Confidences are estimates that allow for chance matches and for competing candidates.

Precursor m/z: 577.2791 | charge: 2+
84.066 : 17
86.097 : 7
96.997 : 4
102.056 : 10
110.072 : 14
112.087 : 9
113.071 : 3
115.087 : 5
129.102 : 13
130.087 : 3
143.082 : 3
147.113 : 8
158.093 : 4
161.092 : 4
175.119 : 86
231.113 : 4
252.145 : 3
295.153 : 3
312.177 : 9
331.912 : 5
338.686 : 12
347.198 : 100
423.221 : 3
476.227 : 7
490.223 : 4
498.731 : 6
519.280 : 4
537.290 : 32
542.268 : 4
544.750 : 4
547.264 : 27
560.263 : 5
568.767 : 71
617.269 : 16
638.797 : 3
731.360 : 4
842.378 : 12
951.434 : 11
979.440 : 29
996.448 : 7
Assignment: [-17.0265]-QFSDRPQHR
P(correct): 95%
Mods: cyclisation to pyroglutamate on the N-terminus; Monoisotopic mass: 1152.5425 Da; Order taken from the database: Q1-D4, P6-Q7
Fragment ions:
110.072,immonium H
112.087,immonium R-NH3
158.093,y1-NH3
175.119,y1
231.113,a2
295.153,y2-NH3
312.177,y2
338.686,y5-NH3(2+)
347.198,y5(2+)
490.223,b8(2+)
519.280,y4-H2O
537.290,y4
568.767,parent-NH3(2+)
617.269,b5
842.378,b7
979.440,b8

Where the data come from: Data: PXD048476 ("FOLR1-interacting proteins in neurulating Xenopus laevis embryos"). Organism(s): Xenopus laevis. Digestion enzyme: trypsin. Instrument = Q Exactive.